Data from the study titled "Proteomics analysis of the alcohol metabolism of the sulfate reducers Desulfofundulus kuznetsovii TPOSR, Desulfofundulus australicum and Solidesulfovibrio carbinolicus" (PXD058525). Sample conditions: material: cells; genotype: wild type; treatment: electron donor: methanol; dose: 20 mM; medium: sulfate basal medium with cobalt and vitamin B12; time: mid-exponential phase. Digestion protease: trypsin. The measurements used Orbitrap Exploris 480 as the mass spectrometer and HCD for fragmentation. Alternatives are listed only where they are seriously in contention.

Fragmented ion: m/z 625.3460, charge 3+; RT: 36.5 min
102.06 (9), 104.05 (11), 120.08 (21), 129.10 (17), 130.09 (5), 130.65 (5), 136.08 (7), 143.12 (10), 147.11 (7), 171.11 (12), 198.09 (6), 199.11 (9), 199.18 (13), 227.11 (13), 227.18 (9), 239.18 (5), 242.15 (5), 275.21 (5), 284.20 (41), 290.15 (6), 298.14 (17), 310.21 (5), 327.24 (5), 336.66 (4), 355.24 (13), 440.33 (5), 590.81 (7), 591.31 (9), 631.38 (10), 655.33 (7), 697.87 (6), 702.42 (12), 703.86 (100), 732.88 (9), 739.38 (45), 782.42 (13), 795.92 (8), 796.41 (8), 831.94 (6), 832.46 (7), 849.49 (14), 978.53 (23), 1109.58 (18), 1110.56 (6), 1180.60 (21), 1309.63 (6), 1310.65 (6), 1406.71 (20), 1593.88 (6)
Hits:
  LGLLAPEAMEFAGEGLKK [0.99]
Error: +7.6 ppm
Share of listed intensity explained: 82%
Bond coverage: 13 of 17
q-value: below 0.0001
Residues the ladder does not order: L1-G2, G13-L16
Assigned peaks: 102.06: imm. E, 104.05: imm. M, 120.08: imm. F, 129.10: y1-H2O, 130.09: y1-NH3, 143.12: a2, 147.11: y1, 171.11: b2, 199.11: internal PE-CO, 199.18: internal LL-CO, 227.11: internal PE, 227.18: internal LL, 275.21: y2, 284.20: b3, 298.14: internal APE, 355.24: internal GLLA, 590.81: y11(2+), 591.31: y11(2+) 13C, 631.38: y6, 655.33: y12(2+), 702.42: y7, 703.86: y13(2+), 739.38: y14(2+), 795.92: y15(2+), 796.41: y15(2+) 13C, 832.46: y8-NH3, 849.49: y8, 978.53: y9, 1109.58: y10, 1180.60: y11, 1406.71: y13